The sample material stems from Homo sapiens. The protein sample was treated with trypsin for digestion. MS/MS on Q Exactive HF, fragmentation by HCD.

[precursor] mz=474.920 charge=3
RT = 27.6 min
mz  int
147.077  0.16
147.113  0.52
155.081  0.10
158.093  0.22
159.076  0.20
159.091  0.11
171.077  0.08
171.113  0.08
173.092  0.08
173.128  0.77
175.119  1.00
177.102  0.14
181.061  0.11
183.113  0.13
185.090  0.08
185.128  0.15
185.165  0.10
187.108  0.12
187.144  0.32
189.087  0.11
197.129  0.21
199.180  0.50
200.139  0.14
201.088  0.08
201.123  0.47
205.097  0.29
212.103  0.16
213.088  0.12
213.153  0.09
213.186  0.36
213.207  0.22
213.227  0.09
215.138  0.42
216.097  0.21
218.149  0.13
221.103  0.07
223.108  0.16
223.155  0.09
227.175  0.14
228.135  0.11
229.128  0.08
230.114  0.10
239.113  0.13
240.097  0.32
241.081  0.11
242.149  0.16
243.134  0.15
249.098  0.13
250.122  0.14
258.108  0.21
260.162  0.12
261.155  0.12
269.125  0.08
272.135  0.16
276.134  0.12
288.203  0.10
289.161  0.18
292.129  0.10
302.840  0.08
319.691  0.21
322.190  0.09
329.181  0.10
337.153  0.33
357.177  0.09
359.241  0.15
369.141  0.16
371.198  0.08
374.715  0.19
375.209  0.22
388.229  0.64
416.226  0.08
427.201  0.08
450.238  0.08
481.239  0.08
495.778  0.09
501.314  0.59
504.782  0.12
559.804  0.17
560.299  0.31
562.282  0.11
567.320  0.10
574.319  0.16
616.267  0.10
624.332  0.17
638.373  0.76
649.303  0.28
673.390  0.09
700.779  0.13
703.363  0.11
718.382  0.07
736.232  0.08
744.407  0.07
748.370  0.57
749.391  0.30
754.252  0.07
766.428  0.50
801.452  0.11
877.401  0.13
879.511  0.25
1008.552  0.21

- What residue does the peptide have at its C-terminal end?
  It is arginine (R).

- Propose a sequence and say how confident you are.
  ASQQEIQHIVNR [0.99]

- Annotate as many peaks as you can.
  158.093 = y1-NH3; 159.076 = b2; 175.119 = y1; 269.125 = b3-H2O; 272.135 = y2-NH3; 289.161 = y2; 319.691 = y5^2; 371.198 = y3-NH3; 375.209 = y6-NH3^2; 388.229 = y3; 495.778 = y8-H2O^2; 501.314 = y4; 504.782 = y8^2; 559.804 = y9-H2O^2; 560.299 = y9-NH3^2; 624.332 = y10-NH3^2; 638.373 = y5; 766.428 = y6; 879.511 = y7; 1008.552 = y8

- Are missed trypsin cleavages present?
  None.

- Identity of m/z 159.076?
  m/z 159.076 is labelled b2, which refers to the first 2 residues (AS), charge 1+.